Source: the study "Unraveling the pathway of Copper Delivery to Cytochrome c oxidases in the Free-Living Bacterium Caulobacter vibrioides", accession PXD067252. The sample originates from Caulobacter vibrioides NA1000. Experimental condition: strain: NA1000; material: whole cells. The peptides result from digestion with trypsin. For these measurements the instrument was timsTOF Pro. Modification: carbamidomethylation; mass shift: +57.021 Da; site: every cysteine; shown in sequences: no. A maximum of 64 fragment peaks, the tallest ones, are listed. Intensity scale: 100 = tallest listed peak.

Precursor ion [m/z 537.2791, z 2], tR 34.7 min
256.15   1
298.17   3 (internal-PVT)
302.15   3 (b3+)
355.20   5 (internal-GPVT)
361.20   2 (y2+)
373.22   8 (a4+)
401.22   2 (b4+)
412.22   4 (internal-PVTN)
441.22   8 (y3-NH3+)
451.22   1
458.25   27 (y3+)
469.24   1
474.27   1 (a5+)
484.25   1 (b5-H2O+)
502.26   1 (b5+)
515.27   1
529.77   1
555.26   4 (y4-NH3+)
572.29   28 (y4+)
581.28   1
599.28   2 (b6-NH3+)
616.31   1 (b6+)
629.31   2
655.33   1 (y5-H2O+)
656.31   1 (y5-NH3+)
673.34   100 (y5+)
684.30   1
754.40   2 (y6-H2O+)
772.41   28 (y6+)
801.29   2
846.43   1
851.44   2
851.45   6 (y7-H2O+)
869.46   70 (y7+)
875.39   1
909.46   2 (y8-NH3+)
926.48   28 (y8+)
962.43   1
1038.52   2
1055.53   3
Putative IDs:
* FGPVTNPWR 99%
Elemental formula: C51H72N14O12
Precursor error: -1.6 ppm
Backbone bonds with an ion: 7 of 8
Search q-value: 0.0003
Protein's organism: Caulobacter vibrioides
Observed mass: 1072.544 Da
Specificity: one end was not made by the enzyme